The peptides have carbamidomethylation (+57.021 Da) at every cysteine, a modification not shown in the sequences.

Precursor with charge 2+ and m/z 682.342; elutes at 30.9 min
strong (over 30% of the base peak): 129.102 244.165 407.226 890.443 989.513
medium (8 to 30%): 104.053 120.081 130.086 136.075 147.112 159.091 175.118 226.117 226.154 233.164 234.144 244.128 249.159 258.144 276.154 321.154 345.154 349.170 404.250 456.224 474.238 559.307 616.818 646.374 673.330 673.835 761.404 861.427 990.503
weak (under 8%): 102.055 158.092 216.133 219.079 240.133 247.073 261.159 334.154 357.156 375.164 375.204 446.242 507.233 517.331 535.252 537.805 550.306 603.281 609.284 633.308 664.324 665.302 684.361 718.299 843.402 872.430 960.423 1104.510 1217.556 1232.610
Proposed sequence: MDKVEDELKEK [confident, 99%]
PTMs: none
Formula: C57H98N14O22S
Explained intensity: 56%
Bond coverage: 10 of 10
From protein: Structural maintenance of chromosomes protein 1A (SMC1A, Q14683)
Observed mass: 1362.669 Da
Order not shown by the fragments: none
Ion assignments: y1 = 147.112, y2 = 276.154, y3 = 404.250, y4 = 517.331, y5 = 646.374, y6 = 761.404, y7 = 890.443, y8 = 989.513, y9^2+ = 559.307, y10^2+ = 616.818, b2 = 247.073, b3 = 375.164, b4 = 474.238, b5 = 603.281, b6 = 718.299, b8 = 960.423, b10 = 1217.556, b10^2+ = 609.284, y1-H2O = 129.102, y1-NH3 = 130.086, y2-H2O = 258.144, y7-H2O = 872.430, y9-H2O^2+ = 550.306, b3-H2O = 357.156, b4-H2O = 456.224, a2 = 219.079, a4 = 446.242, precursor-H2O^2+ = 673.330, precursor-NH3^2+ = 673.835, internal-DK-CO = 216.133, internal-DK = 244.128, imm(E) = 102.055, imm(M) = 104.053

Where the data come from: Sample origin: Homo sapiens. Protein digestion was performed with trypsin. The spectra were recorded with HCD fragmentation.